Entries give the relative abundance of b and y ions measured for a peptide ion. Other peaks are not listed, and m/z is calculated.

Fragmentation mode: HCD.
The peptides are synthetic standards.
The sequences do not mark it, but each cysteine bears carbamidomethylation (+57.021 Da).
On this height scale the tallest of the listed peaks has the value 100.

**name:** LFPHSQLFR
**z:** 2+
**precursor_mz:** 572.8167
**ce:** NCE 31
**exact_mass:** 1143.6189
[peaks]
175.1190 : 6 [y1]
261.1598 : 9 [b2]
394.2141 : 33 [y6^2+]
442.7405 : 100 [y7^2+]
516.2747 : 7 [y8^2+]
563.3300 : 3 [y4]
650.3621 : 33 [y5]
787.4210 : 14 [y6]
884.4737 : 46 [y7]
1031.5421 : 1 [y8]
$$$$

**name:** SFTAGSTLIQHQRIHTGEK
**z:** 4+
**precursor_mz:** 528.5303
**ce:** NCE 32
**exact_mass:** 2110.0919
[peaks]
147.1128 : 44 [y1]
235.1077 : 36 [b2]
333.1768 : 9 [y3]
336.1554 : 13 [b3]
434.2245 : 18 [y4]
514.2792 : 22 [b14^3+]
571.2834 : 21 [y5]
572.2933 : 10 [b11^2+]
592.6552 : 9 [y16^3+]
617.3260 : 27 [y10^2+]
626.3378 : 11 [y17^3+]
673.8680 : 47 [y11^2+]
684.3675 : 17 [y6]
730.4100 : 28 [y12^2+]
780.9339 : 25 [y13^2+]
824.4499 : 25 [y14^2+]
852.9606 : 100 [y15^2+]
888.4792 : 14 [y16^2+]
$$$$

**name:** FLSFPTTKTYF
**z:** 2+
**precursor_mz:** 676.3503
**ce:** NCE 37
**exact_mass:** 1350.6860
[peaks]
166.0863 : 41 [y1]
261.1598 : 100 [b2]
329.1496 : 13 [y2]
348.1918 : 40 [b3]
429.2238 : 27 [y7^2+]
495.2602 : 2 [b4]
558.2922 : 22 [y4]
659.3399 : 17 [y5]
693.3607 : 6 [b6]
760.3876 : 10 [y6]
857.4404 : 31 [y7]
922.5033 : 3 [b8]
1004.5088 : 3 [y8]
1023.5510 : 4 [b9]
1091.5408 : 3 [y9]
$$$$

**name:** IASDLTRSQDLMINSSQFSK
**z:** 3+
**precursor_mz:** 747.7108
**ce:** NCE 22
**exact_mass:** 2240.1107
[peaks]
147.1128 : 6 [y1]
185.1284 : 65 [b2]
234.1448 : 11 [y2]
272.1605 : 7 [b3]
381.2133 : 11 [y3]
387.1874 : 10 [b4]
399.1931 : 3 [y7^2+]
455.7351 : 19 [y8^2+]
486.7591 : 5 [b9^2+]
500.2715 : 6 [b5]
509.2718 : 5 [y4]
521.2553 : 10 [y9^2+]
544.2725 : 48 [b10^2+]
577.7974 : 7 [y10^2+]
596.3038 : 16 [y5]
600.8146 : 68 [b11^2+]
601.3192 : 43 [b6]
635.3108 : 4 [y11^2+]
666.3348 : 60 [b12^2+]
683.3359 : 32 [y6]
699.3401 : 1 [y12^2+]
722.8768 : 22 [b13^2+]
742.8561 : 2 [y13^2+]
757.4203 : 5 [b7]
779.8983 : 10 [b14^2+]
797.3788 : 91 [y7]
820.9067 : 11 [y14^2+]
823.4143 : 8 [b15^2+]
844.4523 : 2 [b8]
866.9304 : 2 [b16^2+]
871.4305 : 18 [y15^2+]
910.4629 : 59 [y8]
927.9725 : 10 [y16^2+]
930.9597 : 2 [b17^2+]
972.5109 : 3 [b9]
985.4860 : 12 [y17^2+]
1004.4938 : 4 [b18^2+]
1029.0021 : 100 [y18^2+]
1041.5034 : 28 [y9]
1048.0099 : 2 [b19^2+]
1064.5206 : 29 [y19^2+]
1087.5378 : 13 [b10]
1154.5874 : 4 [y10]
1200.6219 : 14 [b11]
1269.6144 : 4 [y11]
1331.6624 : 16 [b12]
1444.7465 : 2 [b13]
$$$$

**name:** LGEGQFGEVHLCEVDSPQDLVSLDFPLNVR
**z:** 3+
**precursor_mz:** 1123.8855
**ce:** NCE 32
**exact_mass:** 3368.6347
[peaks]
171.1128 : 5 [b2]
175.1190 : 8 [y1]
274.1874 : 5 [y2]
300.1554 : 4 [b3]
357.1768 : 4 [b4]
373.2214 : 1 [y6^2+]
388.2303 : 5 [y3]
485.2354 : 4 [b5]
501.3144 : 2 [y4]
598.3671 : 42 [y5]
632.3038 : 3 [b6]
664.3086 : 1 [b12^2+]
689.3253 : 1 [b7]
728.8299 : 3 [b13^2+]
745.4355 : 77 [y6]
778.3641 : 2 [b14^2+]
806.9383 : 5 [y14^2+]
818.3679 : 2 [b8]
835.8776 : 4 [b15^2+]
860.4625 : 41 [y7]
879.3936 : 3 [b16^2+]
917.4363 : 2 [b9]
927.9200 : 1 [b17^2+]
973.5466 : 23 [y8]
991.9493 : 2 [b18^2+]
1049.4628 : 11 [b19^2+]
1054.4952 : 8 [b10]
1060.5786 : 100 [y9]
1106.0048 : 3 [b20^2+]
1159.6470 : 43 [y10]
1167.5793 : 6 [b11]
1272.7311 : 10 [y11]
1327.6100 : 3 [b12]
1369.6764 : 1 [y24^2+]
1387.7579 : 10 [y12]
1456.6526 : 4 [b13]
1515.8165 : 2 [y13]
1555.7209 : 5 [b14]
1612.8694 : 5 [y14]
1670.7479 : 6 [b15]
1699.9014 : 2 [y15]
1757.7799 : 8 [b16]
1814.9283 : 2 [y16]
$$$$

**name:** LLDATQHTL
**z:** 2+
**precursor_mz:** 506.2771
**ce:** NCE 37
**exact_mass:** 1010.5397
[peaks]
132.1019 : 17 [y1]
227.1754 : 49 [b2]
233.1496 : 11 [y2]
342.2024 : 26 [b3]
370.2085 : 100 [y3]
498.2671 : 11 [y4]
599.3148 : 21 [y5]
670.3519 : 27 [y6]
785.3788 : 59 [y7]
880.4523 : 14 [b8]
898.4629 : 14 [y8]
$$$$

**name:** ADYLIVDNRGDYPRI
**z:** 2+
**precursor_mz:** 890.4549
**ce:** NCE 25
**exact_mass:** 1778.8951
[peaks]
350.1347 : 7 [b3]
385.2558 : 4 [y3]
463.2187 : 6 [b4]
495.7594 : 71 [y8^2+]
548.3191 : 85 [y4]
576.3028 : 3 [b5]
720.3675 : 4 [y6]
790.3981 : 3 [b7]
797.4229 : 100 [y13^2+]
824.9075 : 7 [b14^2+]
876.4686 : 3 [y7]
990.5115 : 8 [y8]
1232.5906 : 56 [b11]
1395.6539 : 5 [b12]
$$$$

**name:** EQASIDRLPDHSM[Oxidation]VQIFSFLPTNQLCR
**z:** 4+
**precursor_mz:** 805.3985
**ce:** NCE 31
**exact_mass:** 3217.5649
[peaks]
175.1190 : 8 [y1]
258.1085 : 2 [b2]
335.1496 : 3 [y2]
444.7214 : 37 [y7^2+]
448.2337 : 5 [y3]
501.2635 : 4 [y8^2+]
532.5876 : 2 [b14^3+]
575.2738 : 6 [b15^3+]
576.2922 : 4 [y4]
690.3351 : 10 [y5]
748.8436 : 5 [b13^2+]
791.3829 : 11 [y6]
798.3777 : 10 [b14^2+]
812.4193 : 2 [y13^2+]
862.4070 : 28 [b15^2+]
888.4356 : 100 [y7]
913.4738 : 6 [b8]
918.9491 : 20 [b16^2+]
924.4534 : 5 [b24^3+]
978.9871 : 3 [y16^2+]
992.4833 : 10 [b17^2+]
1001.5197 : 6 [y8]
1035.9993 : 9 [b18^2+]
1109.5334 : 6 [b19^2+]
1125.5535 : 3 [b10]
1166.0756 : 4 [b20^2+]
1235.6201 : 3 [y10]
$$$$

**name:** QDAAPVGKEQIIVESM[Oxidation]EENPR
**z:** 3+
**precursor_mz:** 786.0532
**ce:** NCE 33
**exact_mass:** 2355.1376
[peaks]
175.1190 : 42 [y1]
244.0928 : 70 [b2]
272.1717 : 76 [y2]
315.1299 : 100 [b3]
386.1670 : 28 [b4]
386.2146 : 39 [y3]
512.7565 : 15 [b10^2+]
515.2573 : 37 [y4]
644.2998 : 38 [y5]
791.3352 : 22 [y6]
878.3672 : 64 [y7]
985.9962 : 21 [y17^2+]
1007.4099 : 89 [y8]
1021.5148 : 10 [y18^2+]
1024.5059 : 20 [b10]
1106.4783 : 83 [y9]
1137.5898 : 20 [b11]
1219.5624 : 35 [y10]
$$$$

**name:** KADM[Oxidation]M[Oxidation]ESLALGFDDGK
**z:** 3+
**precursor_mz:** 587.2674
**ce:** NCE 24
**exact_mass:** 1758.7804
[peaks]
147.1128 : 6 [y1]
204.1343 : 10 [y2]
315.1663 : 2 [b3]
319.1612 : 6 [y3]
369.6435 : 4 [b6^2+]
376.1847 : 16 [y7^2+]
411.7032 : 2 [y8^2+]
413.1595 : 13 [b7^2+]
434.1881 : 5 [y4]
462.2017 : 2 [b4]
468.2453 : 2 [y9^2+]
469.7015 : 7 [b8^2+]
505.2201 : 18 [b9^2+]
561.7621 : 8 [b10^2+]
581.2566 : 16 [y5]
590.2728 : 4 [b11^2+]
638.2780 : 100 [y6]
738.2797 : 5 [b6]
751.3621 : 40 [y7]
822.3992 : 25 [y8]
825.3117 : 20 [b7]
935.4833 : 4 [y9]
938.3958 : 26 [b8]
1009.4329 : 48 [b9]
$$$$